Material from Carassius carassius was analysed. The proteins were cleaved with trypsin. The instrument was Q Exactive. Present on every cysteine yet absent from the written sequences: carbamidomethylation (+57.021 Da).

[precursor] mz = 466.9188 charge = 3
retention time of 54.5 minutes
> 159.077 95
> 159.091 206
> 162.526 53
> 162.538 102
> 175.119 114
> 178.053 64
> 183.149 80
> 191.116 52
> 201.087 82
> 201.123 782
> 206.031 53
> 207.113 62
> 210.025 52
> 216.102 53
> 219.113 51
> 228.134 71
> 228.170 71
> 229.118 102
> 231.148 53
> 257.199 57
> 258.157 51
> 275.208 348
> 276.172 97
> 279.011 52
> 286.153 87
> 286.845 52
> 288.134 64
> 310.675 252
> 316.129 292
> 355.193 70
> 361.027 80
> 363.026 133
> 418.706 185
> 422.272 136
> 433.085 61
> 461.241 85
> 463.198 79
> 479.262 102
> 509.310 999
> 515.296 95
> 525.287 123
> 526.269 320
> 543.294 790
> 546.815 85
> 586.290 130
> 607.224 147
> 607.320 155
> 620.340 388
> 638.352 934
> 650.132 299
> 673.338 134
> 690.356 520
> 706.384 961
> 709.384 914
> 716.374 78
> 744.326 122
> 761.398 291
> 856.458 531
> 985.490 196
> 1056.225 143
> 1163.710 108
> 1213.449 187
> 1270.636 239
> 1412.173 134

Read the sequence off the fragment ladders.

Precursor at m/z 466.9188 and 3+, hence neutral mass 1397.735 Da.

y fragments, read from the C-terminus, starting with one water and one proton (19.018):
y2 275.208: +256.190 = possibly K + K
y3 422.272: +147.064 = F
y4 509.310: +87.038 = S
y5 638.352: +129.042 = E
y6 709.384: +71.032 = A
y7 856.458: +147.074 = F
y8 985.490: +129.032 = E
y10 1270.636: +285.146 = a gap that may be E + R, or V + W (this step gives no order)
Subtract the last y ion from the whole peptide (MH+): 128.11 = K

Stepping through the b ions from the N-terminus, beginning from a proton (1.007):
b2 228.170: +227.163 = a gap that may be K + V (this step gives no order)
b4 543.294: +315.124 = a gap that may be E + W (this step gives no order)
b5 690.356: +147.062 = F
b6 761.398: +71.042 = A

b 228.170 plus y 1270.636 differs from the neutral mass plus two protons by 99.06 = V
b 228.170 plus y 985.490 differs from the neutral mass plus two protons by 186.09 = W

Sequence with mass gaps: KVWEFAESF{256.190}.

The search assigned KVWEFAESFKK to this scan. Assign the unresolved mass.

256.190 = KK (calculated 256.190)
The peptide's calculated mass is 1397.734 Da.

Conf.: confident, 99%
Ions assigned:
159.091: immonium W
191.116: FA-CO internal
201.087: AE internal
219.113: FA internal
228.170: b2
258.157: VW-CO internal
275.208: y2
276.172: FK internal
286.153: VW internal
288.134: WE-CO internal
310.675: y5-H2O 2+
316.129: WE internal
355.193: y6 2+
422.272: y3
461.241: parent-NH3 3+
463.198: WEF internal
509.310: y4
515.296: a4
525.287: b4-H2O
526.269: b4-NH3
543.294: b4
586.290: y9 2+
620.340: y5-H2O
638.352: y5
673.338: b5-NH3
690.356: b5
709.384: y6
761.398: b6
856.458: y7
985.490: y8
1270.636: y10